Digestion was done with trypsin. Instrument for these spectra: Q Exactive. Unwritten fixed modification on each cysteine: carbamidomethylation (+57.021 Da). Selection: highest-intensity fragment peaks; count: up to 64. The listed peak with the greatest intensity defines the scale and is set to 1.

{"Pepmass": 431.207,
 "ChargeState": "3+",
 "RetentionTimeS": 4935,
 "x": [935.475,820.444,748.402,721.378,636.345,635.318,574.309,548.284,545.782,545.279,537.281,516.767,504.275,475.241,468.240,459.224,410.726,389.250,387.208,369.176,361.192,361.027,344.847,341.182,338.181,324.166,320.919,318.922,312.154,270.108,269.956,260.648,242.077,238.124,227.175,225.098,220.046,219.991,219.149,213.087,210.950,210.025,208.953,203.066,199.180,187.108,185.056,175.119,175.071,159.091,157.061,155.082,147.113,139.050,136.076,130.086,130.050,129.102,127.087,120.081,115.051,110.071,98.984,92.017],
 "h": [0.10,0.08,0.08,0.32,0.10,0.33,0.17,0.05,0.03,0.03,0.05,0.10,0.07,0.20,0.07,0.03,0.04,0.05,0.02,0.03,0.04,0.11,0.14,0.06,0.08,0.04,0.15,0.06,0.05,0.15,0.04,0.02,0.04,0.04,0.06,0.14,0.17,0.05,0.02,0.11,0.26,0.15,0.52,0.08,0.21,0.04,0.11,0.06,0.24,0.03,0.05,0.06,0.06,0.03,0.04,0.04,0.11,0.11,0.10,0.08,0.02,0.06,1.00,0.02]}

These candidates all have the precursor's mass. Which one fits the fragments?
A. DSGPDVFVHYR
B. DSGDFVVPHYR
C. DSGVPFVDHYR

A.

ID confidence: 99%
Fragment matches: {"110.071": "immonium H", "120.081": "immonium F", "136.076": "immonium Y", "175.071": "a2", "175.119": "y1", "185.056": "b2-H2O", "203.066": "b2", "238.124": "y3++", "242.077": "b3-H2O", "270.108": "int GPD", "312.154": "int PDV", "338.181": "y2", "344.847": "y8+++", "361.192": "y5++", "369.176": "int GPDV", "410.726": "y6++", "459.224": "int PDVF", "468.240": "y7++", "475.241": "y3", "516.767": "y8++", "545.279": "y9++", "545.782": "y9++ M+1", "574.309": "y4", "721.378": "y5", "820.444": "y6", "935.475": "y7"}